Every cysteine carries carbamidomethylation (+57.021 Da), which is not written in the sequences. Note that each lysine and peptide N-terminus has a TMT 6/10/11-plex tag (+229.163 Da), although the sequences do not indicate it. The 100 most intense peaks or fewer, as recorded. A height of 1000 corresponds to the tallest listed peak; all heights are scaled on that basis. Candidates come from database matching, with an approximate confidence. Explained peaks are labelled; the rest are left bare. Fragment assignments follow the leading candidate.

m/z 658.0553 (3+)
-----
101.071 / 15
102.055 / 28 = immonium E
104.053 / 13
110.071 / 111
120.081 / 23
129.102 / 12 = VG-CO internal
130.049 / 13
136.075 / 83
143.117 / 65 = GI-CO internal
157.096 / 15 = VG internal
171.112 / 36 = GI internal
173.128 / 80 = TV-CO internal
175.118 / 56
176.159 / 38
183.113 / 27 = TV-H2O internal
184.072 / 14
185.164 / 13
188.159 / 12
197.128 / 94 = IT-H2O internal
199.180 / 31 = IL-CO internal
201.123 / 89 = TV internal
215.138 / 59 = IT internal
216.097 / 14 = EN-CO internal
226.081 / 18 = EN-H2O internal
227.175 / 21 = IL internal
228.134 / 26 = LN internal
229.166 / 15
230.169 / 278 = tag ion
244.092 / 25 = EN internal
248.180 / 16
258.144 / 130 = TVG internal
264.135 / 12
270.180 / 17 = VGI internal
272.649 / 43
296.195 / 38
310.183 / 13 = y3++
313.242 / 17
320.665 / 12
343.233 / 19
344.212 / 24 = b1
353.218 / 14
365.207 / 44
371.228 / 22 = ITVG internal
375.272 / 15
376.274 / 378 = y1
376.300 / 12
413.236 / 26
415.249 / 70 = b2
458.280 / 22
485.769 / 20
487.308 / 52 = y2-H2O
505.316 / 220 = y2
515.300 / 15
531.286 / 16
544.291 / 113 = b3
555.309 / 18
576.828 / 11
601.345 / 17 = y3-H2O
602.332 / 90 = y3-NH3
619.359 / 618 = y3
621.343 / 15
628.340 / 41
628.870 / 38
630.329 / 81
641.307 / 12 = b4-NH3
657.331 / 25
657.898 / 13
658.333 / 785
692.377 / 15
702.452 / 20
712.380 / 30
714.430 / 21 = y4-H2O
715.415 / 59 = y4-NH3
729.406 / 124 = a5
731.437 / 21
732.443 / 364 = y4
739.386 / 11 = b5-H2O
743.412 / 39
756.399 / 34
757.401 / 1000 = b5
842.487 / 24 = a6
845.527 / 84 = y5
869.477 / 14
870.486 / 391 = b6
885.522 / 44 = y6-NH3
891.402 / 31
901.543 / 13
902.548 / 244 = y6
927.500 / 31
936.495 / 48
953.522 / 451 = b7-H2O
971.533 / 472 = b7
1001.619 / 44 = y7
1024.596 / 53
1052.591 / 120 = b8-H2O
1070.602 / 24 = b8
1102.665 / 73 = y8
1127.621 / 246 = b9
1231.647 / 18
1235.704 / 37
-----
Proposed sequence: NAENVITVGILNEK, confident
Chemical formula: C81[13C]8H152N20[15N]2O27
Precursor mass error: +1.7 ppm
Explained intensity: 75%
Backbone bonds with an ion: 12 of 13
Protein match: 5'-nucleotidase (NEMVEDRAFT_v1g243427, A7S7S9)
Residues: 273-286
Organism: Nematostella vectensis
Order taken from the database: N4-V5

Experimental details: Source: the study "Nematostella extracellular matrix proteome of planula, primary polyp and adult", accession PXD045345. The sample was obtained from Nematostella vectensis. Experimental condition: material: decellularized mesoglea (extracellular matrix). Proteins were subjected to digestion with trypsin. Spectra from Q Exactive.